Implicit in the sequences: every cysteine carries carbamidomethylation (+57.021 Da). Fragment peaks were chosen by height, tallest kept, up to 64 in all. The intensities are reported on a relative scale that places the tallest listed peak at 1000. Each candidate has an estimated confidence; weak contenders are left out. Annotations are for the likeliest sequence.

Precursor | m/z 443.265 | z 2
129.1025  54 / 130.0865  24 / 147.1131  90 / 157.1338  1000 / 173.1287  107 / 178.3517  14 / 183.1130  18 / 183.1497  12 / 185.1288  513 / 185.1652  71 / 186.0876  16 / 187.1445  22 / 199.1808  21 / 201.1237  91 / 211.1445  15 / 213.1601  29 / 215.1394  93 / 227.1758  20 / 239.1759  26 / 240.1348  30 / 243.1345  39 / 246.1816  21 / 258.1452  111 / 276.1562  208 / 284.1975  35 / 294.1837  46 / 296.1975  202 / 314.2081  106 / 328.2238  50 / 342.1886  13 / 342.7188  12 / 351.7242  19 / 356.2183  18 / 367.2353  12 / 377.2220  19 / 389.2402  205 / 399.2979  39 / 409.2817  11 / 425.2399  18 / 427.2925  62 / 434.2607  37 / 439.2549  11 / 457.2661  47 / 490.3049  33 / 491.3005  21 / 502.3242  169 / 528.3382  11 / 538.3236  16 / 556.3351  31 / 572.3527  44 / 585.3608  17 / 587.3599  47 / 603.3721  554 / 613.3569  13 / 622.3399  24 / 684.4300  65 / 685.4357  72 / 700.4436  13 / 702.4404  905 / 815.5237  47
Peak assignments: 147.1131 -> y1, 246.1816 -> y2, 377.2220 -> y3, 490.3049 -> y4, 587.3599 -> y5, 294.1837 -> y5 2+, 700.4436 -> y6, 186.0876 -> b2, 129.1025 -> y1-H2O, 130.0865 -> y1-NH3, 491.3005 -> b5-H2O, 622.3399 -> b6-H2O, 434.2607 -> parent-H2O 2+
Rank 1: QGLPLMVK [probable]
Calculated mass: 884.5154 Da
Intensity explained: 8%
Neutral mass: 884.515 Da
Residues whose order the peaks leave open: Q1-G2
Another precursor seems to contribute: ALVTLIEK [z=2] - 185.1288 -> b2, 276.1562 -> y2, 284.1975 -> b3, 389.2402 -> y3, 502.3242 -> y4, 603.3721 -> y5, 702.4404 -> y6, 815.5237 -> y7

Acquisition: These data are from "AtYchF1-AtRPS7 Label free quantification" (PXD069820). Organism: Arabidopsis thaliana. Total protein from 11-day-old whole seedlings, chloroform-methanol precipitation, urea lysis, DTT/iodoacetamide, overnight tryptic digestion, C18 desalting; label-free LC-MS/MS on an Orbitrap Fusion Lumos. The sample: material: whole seedlings; time: 11 days old. Peptides were produced with trypsin as the protease. Which instrument and fragmentation? Orbitrap Fusion Lumos and HCD.